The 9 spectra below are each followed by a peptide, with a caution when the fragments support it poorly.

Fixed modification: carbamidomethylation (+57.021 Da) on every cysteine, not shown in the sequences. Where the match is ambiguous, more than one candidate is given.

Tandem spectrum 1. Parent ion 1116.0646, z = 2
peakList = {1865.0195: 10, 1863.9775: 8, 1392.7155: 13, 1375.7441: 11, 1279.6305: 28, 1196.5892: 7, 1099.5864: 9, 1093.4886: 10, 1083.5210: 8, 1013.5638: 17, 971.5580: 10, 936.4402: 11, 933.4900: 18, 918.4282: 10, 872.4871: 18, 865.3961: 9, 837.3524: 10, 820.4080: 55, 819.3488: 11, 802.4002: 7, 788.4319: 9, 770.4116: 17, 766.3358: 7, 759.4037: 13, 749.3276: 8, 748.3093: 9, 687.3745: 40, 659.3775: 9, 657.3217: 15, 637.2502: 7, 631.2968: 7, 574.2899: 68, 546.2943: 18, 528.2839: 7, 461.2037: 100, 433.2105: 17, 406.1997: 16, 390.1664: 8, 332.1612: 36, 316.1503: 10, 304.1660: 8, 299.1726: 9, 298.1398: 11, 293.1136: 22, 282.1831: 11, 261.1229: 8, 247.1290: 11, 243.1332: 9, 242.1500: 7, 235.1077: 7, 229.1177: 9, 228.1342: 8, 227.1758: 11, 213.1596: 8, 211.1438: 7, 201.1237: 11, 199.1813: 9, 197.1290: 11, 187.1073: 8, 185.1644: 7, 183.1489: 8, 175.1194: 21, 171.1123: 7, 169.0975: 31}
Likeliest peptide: VSLDTDYAAFLTLPAYELLD at M+1 (confidence 90%)
Intensity explained: 54%
Protein's organism: Streptomyces rimosus
Precursor neutral mass: 2230.115 Da (M+1 peak)
Order not shown by the fragments: V1-S2, L3-D6, Y7-A8, F10-L11, P14-L18, L19-D20
Assigned peaks:
m/z 461.2037: int PAYE
m/z 574.2899: int PAYEL
m/z 820.4080: y7+
m/z 687.3745: int PAYELL
m/z 332.1612: int PAY
m/z 169.0975: b2-H2O+
m/z 1279.6305: b12-H2O+
m/z 933.4900: y8+
m/z 406.1997: int YEL
m/z 1392.7155: b13-H2O+
m/z 282.1831: b3-H2O+
m/z 247.1290: y2+
m/z 936.4402: b9+
m/z 298.1398: int SLD-H2O
m/z 316.1503: int SLD
m/z 918.4282: b9-H2O+
m/z 229.1177: y2-H2O+
m/z 865.3961: b8+
m/z 187.1073: b2+
m/z 1196.5892: b11+
m/z 631.2968: b6+
m/z 802.4002: y7-H2O+

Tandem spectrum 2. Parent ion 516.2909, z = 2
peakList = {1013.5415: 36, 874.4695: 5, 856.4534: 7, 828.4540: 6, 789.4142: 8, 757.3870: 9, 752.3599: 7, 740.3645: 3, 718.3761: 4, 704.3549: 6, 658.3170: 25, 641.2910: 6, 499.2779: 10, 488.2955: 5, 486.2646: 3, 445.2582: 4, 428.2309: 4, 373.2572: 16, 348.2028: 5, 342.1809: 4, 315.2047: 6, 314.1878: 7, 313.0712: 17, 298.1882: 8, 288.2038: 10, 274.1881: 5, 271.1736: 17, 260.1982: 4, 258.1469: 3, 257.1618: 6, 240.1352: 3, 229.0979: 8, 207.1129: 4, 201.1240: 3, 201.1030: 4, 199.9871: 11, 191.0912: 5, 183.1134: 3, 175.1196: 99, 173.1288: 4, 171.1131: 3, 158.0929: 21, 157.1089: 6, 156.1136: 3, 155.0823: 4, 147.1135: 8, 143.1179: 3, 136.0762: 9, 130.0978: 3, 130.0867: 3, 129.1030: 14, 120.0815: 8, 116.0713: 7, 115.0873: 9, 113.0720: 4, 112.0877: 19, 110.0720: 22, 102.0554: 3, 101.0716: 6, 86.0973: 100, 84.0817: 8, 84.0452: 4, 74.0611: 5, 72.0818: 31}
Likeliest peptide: RGLSEDVVR at M+1 (confidence 90%)
Intensity explained: 56%
Protein's organism: Streptomyces rimosus
Precursor neutral mass: 1030.567 Da (M+1 peak)
Order not shown by the fragments: G2-L3, S4-D6
Assigned peaks:
m/z 86.0973: immonium L/I
m/z 175.1196: y1+
m/z 72.0818: immonium V
m/z 658.3170: b6+
m/z 158.0929: y1-NH3+
m/z 112.0877: immonium R-NH3
m/z 373.2572: y3+
m/z 757.3870: b7+
m/z 856.4534: b8+
m/z 157.1089: y1-H2O+
m/z 641.2910: b6-NH3+
m/z 257.1618: y2-NH3+
m/z 704.3549: y6+
m/z 874.4695: y8+
m/z 274.1881: y2+
m/z 84.0452: immonium E-H2O
m/z 173.1288: int LS-CO
m/z 183.1134: int LS-H2O
m/z 102.0554: immonium E
m/z 201.1240: int LS
m/z 171.1131: int GL
m/z 240.1352: int GLS-H2O
m/z 258.1469: int GLS
m/z 740.3645: b7-NH3+
m/z 143.1179: int GL-CO

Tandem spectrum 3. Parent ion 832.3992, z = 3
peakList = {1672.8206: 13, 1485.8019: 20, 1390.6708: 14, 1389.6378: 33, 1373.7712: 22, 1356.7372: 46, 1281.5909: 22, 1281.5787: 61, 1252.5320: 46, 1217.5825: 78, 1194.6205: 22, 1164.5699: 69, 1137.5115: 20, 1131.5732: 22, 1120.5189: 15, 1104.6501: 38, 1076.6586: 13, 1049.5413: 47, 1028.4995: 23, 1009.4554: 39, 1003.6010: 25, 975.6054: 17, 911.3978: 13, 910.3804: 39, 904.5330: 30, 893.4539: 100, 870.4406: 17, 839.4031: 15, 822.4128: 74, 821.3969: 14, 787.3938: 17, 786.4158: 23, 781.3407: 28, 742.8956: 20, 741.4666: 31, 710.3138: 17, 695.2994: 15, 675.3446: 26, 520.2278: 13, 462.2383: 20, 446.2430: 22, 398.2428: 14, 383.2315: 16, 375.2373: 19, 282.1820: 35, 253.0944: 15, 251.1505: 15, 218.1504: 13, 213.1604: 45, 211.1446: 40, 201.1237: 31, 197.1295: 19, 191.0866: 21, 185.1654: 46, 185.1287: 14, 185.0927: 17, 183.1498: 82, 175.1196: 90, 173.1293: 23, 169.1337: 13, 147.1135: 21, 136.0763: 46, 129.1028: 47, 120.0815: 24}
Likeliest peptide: SPQEGAEVDSGATVDGVAFNADTVR at M+3 (confidence 90%)
Intensity explained: 25%
Protein's organism: Streptomyces rimosus
Precursor neutral mass: 2494.176 Da (M+3 peak)
Order not shown by the fragments: S1-P2, Q3-V14, G16-V17, N20-D22, T23-V24
Assigned peaks:
m/z 893.4539: y8+
m/z 175.1196: y1+
m/z 822.4128: y7+
m/z 1164.5699: y11+
m/z 1049.5413: y10+
m/z 781.3407: b8-NH3+
m/z 675.3446: y6+
m/z 120.0815: immonium F
m/z 375.2373: y3+
m/z 185.0927: b2+

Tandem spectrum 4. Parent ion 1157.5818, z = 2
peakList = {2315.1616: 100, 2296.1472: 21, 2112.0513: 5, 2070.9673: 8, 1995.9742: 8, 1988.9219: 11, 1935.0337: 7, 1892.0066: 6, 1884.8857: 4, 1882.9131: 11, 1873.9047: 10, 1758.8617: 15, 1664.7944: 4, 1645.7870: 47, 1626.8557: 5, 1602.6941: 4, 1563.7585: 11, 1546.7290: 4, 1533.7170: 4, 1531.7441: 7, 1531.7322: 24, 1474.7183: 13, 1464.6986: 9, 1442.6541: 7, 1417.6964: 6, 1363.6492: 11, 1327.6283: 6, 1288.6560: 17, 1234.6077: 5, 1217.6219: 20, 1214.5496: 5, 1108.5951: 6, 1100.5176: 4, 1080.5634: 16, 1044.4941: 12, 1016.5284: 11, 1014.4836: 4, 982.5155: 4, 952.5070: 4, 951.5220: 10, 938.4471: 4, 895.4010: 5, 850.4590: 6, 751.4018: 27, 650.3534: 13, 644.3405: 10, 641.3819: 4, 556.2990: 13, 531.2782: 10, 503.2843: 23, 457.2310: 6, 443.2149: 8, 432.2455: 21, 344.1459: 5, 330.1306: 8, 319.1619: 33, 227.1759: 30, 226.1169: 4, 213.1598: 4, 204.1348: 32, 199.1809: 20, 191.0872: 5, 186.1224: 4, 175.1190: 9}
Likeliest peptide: LLVDDLNGGEAHETVTFALDGK (confidence 99%)
Intensity explained: 62%
Protein's organism: Streptomyces rimosus
Precursor neutral mass: 2313.149 Da
Order not shown by the fragments: G21-K22
Assigned peaks:
m/z 1645.7870: y16+
m/z 319.1619: y3+
m/z 204.1348: y2+
m/z 227.1759: b2+
m/z 751.4018: y7+
m/z 503.2843: y5+
m/z 432.2455: y4+
m/z 1217.6219: y11+
m/z 199.1809: a2+
m/z 1288.6560: y12+
m/z 1080.5634: y10+
m/z 1758.8617: y17+
m/z 650.3534: y6+
m/z 556.2990: b5+
m/z 1474.7183: y14+
m/z 1044.4941: y20++
m/z 1882.9131: b18+
m/z 1363.6492: b13+
m/z 1563.7585: b15+
m/z 1988.9219: y19+
m/z 951.5220: y9+
m/z 1873.9047: y18+
m/z 1464.6986: b14+
m/z 2070.9673: y20-NH3+
m/z 443.2149: int LVDD
m/z 330.1306: int VDD
m/z 1531.7441: y15+
m/z 850.4590: y8+
m/z 1417.6964: y13+
m/z 1234.6077: b12+
m/z 344.1459: int DDL
m/z 213.1598: int LV
m/z 1546.7290: b15-NH3+
m/z 186.1224: y2-H2O+

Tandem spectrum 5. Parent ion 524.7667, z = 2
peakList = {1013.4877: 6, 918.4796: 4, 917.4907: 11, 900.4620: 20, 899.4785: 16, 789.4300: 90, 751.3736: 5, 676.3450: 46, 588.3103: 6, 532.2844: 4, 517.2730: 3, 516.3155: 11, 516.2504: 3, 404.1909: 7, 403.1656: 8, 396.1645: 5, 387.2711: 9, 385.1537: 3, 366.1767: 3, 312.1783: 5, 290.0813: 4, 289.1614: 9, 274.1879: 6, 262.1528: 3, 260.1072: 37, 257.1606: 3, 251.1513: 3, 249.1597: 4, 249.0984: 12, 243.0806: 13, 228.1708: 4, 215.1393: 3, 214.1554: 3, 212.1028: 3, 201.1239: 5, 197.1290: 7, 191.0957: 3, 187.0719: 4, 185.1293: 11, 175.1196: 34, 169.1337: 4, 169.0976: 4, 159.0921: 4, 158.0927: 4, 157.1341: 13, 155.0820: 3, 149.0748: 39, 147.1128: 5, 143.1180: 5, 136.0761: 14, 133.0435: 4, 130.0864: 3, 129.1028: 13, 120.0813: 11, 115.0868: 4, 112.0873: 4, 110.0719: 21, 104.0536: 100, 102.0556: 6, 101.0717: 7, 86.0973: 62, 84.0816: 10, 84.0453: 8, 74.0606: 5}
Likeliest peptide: MQLCELVR (confidence 99%)
Intensity explained: 65%
Protein's organism: Streptomyces rimosus
Precursor neutral mass: 1047.519 Da
Order not shown by the fragments: none
Assigned peaks:
m/z 104.0536: immonium M
m/z 789.4300: y6+
m/z 86.0973: immonium L/I
m/z 676.3450: y5+
m/z 260.1072: b2+
m/z 175.1196: y1+
m/z 900.4620: y7-NH3+
m/z 899.4785: y7-H2O+
m/z 243.0806: b2-NH3+
m/z 917.4907: y7+
m/z 516.3155: y4+
m/z 387.2711: y3+
m/z 403.1656: int LCE
m/z 84.0453: immonium E-H2O
m/z 101.0717: immonium Q
m/z 274.1879: y2+
m/z 102.0556: immonium E
m/z 133.0435: immonium C(cam)
m/z 112.0873: immonium R-NH3
m/z 290.0813: int CE
m/z 158.0927: y1-NH3+
m/z 257.1606: y2-NH3+
m/z 516.2504: prec-NH3++
m/z 385.1537: int LCE-H2O

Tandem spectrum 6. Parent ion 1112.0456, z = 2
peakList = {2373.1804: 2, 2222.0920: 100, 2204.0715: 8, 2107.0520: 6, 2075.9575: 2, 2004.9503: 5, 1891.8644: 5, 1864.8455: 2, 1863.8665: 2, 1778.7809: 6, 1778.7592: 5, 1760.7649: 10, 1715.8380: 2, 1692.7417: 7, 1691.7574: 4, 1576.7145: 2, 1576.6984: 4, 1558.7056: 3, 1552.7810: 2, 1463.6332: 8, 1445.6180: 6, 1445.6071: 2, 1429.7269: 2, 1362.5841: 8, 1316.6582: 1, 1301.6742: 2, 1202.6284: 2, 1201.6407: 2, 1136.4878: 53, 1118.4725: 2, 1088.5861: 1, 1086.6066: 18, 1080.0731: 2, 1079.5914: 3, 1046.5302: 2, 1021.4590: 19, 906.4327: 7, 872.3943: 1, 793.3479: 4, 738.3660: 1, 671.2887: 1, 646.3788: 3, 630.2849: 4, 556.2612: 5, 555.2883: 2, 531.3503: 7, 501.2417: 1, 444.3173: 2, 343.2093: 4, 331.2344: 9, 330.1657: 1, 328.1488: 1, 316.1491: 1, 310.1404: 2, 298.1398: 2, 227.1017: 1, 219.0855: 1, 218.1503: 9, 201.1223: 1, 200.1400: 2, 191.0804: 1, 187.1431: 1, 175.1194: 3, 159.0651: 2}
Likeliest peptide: DRTQEYLDDPETLDSILAK at M+1 (confidence 99%)
Intensity explained: 82%
Protein's organism: Streptomyces rimosus
Precursor neutral mass: 2222.077 Da (M+1 peak)
Order not shown by the fragments: R2-Q4, P10-E11, A18-K19
Assigned peaks:
m/z 2222.0920: prec+
m/z 1136.4878: b9+
m/z 1021.4590: b8+
m/z 1086.6066: y10+
m/z 1760.7649: b15-H2O+
m/z 331.2344: y3+
m/z 218.1503: y2+
m/z 1463.6332: b12+
m/z 1362.5841: b11+
m/z 531.3503: y5+
m/z 906.4327: b7+
m/z 1445.6180: b12-H2O+
m/z 1778.7809: b15+
m/z 2107.0520: y18+
m/z 2004.9503: b17+
m/z 1891.8644: b16+
m/z 556.2612: int PETLD
m/z 630.2849: b5+
m/z 793.3479: b6+
m/z 1558.7056: b13-H2O+
m/z 646.3788: y6+
m/z 1118.4725: b9-H2O+
m/z 1201.6407: y11+
m/z 310.1404: int PET-H2O
m/z 1576.7145: b13+
m/z 444.3173: y4+
m/z 200.1400: y2-H2O+
m/z 298.1398: int LDS-H2O
m/z 1863.8665: a16+
m/z 1316.6582: y12+
m/z 328.1488: int PET
m/z 227.1017: int PE
m/z 201.1223: y2-NH3+
m/z 316.1491: int LDS
m/z 330.1657: int TLD
m/z 501.2417: b4+

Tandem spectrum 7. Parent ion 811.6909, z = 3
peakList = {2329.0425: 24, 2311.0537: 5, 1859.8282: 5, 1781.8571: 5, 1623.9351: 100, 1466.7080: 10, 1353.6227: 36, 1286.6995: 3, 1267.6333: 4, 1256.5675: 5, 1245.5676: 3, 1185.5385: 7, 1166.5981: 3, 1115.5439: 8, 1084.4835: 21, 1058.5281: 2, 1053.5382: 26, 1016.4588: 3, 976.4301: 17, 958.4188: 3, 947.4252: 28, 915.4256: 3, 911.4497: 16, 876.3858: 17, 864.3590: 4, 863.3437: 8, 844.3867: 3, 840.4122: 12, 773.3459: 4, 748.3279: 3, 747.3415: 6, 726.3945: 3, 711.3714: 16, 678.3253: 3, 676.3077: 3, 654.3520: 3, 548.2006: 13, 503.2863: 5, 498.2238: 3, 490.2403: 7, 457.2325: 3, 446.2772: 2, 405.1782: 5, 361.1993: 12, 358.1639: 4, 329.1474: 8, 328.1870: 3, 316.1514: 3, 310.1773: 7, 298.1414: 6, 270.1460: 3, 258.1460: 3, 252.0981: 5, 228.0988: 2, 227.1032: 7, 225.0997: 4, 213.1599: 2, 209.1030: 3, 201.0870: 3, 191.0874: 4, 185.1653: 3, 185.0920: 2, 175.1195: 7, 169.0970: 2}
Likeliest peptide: GSTTPEPEAAESCGFAEGGSTVYK at M+1 (confidence 90%)
Intensity explained: 15%
Protein's organism: Streptomyces rimosus
Precursor neutral mass: 2432.051 Da (M+1 peak)
Order not shown by the fragments: G1-E6, P7-C13, G19-V22, Y23-K24
Assigned peaks:
m/z 711.3714: y7+
m/z 911.4497: y9+
m/z 840.4122: y8+
m/z 1115.5439: y11+
m/z 329.1474: b4-H2O+
m/z 310.1773: y2+
m/z 1859.8282: y18+
m/z 773.3459: y15-NH3++
m/z 654.3520: y6+
m/z 1058.5281: y10+
m/z 228.0988: b3-H2O+

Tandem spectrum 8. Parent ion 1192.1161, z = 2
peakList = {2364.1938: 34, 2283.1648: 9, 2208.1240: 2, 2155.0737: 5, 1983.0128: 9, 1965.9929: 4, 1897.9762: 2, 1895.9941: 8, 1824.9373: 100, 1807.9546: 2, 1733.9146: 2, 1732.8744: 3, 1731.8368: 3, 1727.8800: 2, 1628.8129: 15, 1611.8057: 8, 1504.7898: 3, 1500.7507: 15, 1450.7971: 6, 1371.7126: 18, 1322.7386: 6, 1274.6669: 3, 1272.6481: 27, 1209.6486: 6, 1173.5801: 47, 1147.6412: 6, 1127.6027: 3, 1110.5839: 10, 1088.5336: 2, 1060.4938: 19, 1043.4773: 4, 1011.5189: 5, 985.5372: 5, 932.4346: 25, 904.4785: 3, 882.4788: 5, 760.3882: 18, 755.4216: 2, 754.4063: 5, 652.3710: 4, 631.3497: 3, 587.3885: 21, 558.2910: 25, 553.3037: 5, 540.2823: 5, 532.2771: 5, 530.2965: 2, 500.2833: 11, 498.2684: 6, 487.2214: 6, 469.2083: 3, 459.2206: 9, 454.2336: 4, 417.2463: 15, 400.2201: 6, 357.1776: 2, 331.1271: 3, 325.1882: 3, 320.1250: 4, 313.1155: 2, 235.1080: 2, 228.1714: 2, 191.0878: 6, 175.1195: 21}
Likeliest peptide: VKGDSAPVQEVVLQGDEVDLER at M+1 (confidence 99%)
Intensity explained: 77%
Protein's organism: Streptomyces rimosus
Precursor neutral mass: 2382.218 Da (M+1 peak)
Order not shown by the fragments: G3-D4, G15-D16, L20-E21
Assigned peaks:
m/z 1824.9373: y16+
m/z 1173.5801: y10+
m/z 1272.6481: y11+
m/z 932.4346: y8+
m/z 558.2910: b6+
m/z 175.1195: y1+
m/z 1060.4938: y9+
m/z 1371.7126: y12+
m/z 760.3882: y6+
m/z 1628.8129: y14+
m/z 417.2463: y3+
m/z 1500.7507: y13+
m/z 1110.5839: b11+
m/z 1983.0128: y18+
m/z 2283.1648: y21+
m/z 1611.8057: y14-NH3+
m/z 1895.9941: y17+
m/z 400.2201: b4+
m/z 1322.7386: b13+
m/z 1450.7971: b14+
m/z 1209.6486: b12+
m/z 754.4063: b8+
m/z 1011.5189: b10+
m/z 540.2823: b6-H2O+
m/z 553.3037: int PVQEV
m/z 882.4788: b9+
m/z 2155.0737: y20+
m/z 532.2771: y4+
m/z 454.2336: int PVQE
m/z 652.3710: int PVQEVV
m/z 1043.4773: y9-NH3+
m/z 1965.9929: b19+
m/z 631.3497: y5+
m/z 325.1882: int PVQ
m/z 331.1271: int GDSA
m/z 1727.8800: y15+
m/z 2208.1240: b21+
m/z 228.1714: b2+
m/z 530.2965: a6+
m/z 357.1776: int VQE

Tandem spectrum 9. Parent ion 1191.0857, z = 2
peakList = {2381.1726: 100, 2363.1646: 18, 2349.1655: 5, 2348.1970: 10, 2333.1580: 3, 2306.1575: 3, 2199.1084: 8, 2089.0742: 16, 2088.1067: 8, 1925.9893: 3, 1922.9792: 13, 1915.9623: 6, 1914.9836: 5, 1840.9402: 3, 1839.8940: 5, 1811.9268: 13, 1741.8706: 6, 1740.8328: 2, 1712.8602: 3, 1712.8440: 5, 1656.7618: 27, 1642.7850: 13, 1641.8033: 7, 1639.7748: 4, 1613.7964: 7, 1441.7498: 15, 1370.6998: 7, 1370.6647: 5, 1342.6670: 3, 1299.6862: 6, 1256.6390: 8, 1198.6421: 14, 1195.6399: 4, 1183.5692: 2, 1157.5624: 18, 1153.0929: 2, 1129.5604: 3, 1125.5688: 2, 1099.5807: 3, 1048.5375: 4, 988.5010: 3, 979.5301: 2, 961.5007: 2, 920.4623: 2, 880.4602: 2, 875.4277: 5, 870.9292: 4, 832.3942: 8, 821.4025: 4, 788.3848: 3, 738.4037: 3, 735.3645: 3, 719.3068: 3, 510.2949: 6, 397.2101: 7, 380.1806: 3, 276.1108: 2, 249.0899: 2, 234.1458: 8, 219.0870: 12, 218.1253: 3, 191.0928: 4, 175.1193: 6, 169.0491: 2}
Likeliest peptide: M(ox)TALGFNEMATPILSATSPEGAR (confidence 60%); alternatively MTALGFNEM(ox)ATPILSATSPEGAR (confidence 20%)
The fragments leave the site open.
Precursor neutral mass: 2380.157 Da
Assigned peaks for the leading candidate:
m/z 1198.6421: y12+
m/z 1613.7964: y16-NH3+
m/z 175.1193: y1+
m/z 1299.6862: y13+
m/z 875.4277: y9+
m/z 988.5010: y10+
m/z 788.3848: y8+
m/z 249.0899: b2+

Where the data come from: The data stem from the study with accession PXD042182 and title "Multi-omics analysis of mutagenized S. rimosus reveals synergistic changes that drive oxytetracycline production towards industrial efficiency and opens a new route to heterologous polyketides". Biological source: Streptomyces rimosus subsp. rimosus. Proteolytic enzyme: trypsin. Analysis was carried out on Q Exactive HF. Peaks come from MaxQuant's processed lists, in which most multiply charged fragments are given as 1+.